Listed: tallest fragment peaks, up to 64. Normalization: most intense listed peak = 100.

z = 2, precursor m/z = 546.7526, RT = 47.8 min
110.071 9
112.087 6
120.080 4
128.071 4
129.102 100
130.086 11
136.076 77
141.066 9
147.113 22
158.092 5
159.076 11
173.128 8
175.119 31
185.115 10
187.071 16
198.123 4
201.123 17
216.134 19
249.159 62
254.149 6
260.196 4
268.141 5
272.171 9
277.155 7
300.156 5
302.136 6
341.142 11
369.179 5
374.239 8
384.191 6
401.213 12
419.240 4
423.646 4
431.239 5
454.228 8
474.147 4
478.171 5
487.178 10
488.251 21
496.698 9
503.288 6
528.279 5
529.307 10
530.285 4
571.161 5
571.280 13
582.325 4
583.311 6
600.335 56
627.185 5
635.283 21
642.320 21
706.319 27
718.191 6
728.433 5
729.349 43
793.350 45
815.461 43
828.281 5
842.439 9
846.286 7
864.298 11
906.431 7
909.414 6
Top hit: ADLSAM(+15.99)SPER
Match confidence: 99%
Could also be: nothing close
Mods: oxidation on M6; Elemental formula: C43H73N13O18S; Theoretical neutral mass: 1091.4917 Da; Precursor mass error: -1.0 ppm; Intensity explained: 32%; Observed mass: 1091.491 Da
Peak labels:
175.12,y1
401.21,y3
488.25,y4
635.28,y5
706.32,y6
793.35,y7
906.43,y8
187.07,b2
300.16,b3
158.09,y1-NH3
384.19,y3-NH3
571.28,y5-CH4SO
642.32,y6-CH4SO
729.35,y7-CH4SO
842.44,y8-CH4SO
369.18,b4-H2O
159.08,a2
112.09,imm(R-NH3)
Probable second peptide in the scan: YISKPENLK (2+, m/z 546.31): y1 147.11, y2 260.20, b2 277.16, y3 374.24, y5 600.34, y6 728.43, y7 815.46

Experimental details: The sample originates from Mus musculus. The peptides result from digestion with trypsin. The fragmentation method was HCD, and the measurements were made on Orbitrap Exploris 480.